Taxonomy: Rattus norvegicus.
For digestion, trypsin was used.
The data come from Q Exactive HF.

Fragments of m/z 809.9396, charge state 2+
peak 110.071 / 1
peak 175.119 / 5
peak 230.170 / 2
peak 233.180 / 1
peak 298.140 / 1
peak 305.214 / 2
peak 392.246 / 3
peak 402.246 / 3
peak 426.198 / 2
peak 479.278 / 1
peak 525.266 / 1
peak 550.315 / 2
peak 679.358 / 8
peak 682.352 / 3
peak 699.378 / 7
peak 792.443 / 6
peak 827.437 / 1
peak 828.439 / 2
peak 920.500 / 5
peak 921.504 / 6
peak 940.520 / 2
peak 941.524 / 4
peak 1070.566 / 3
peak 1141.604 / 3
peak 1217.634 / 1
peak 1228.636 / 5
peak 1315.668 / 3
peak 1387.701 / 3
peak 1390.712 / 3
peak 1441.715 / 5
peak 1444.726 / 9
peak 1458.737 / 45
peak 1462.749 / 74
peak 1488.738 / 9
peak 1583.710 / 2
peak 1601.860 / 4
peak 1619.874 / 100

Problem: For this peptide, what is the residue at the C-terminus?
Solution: That is arginine (R).

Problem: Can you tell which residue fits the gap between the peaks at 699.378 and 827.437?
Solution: Gap of 128.059 observed, consistent with residue mass 128.059 for glutamine (Q).

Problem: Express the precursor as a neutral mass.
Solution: A neutral mass of 1617.865 Da follows from (m/z − 1.00728) × 2.

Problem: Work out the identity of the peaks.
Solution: 175.119 [y1 +R], 402.246 [y3 +QV], 699.378 [y6 +PAE], 827.437 [y7 +Q], 940.520 [y8 +I], 392.246 [b1 +[+304.2071]-S], 479.278 [b2 +S], 550.315 [b3 +A], 679.358 [b4 +E], 792.443 [b5 +I], 920.500 [b6 +Q], 1217.634 [b9 +PAE], 682.352 [y6-NH3], 305.214 [cleaved tag], 921.504 [b6 isotope]

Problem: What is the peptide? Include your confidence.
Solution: [+304.2071]-SSAEIQPAEQVR - 99%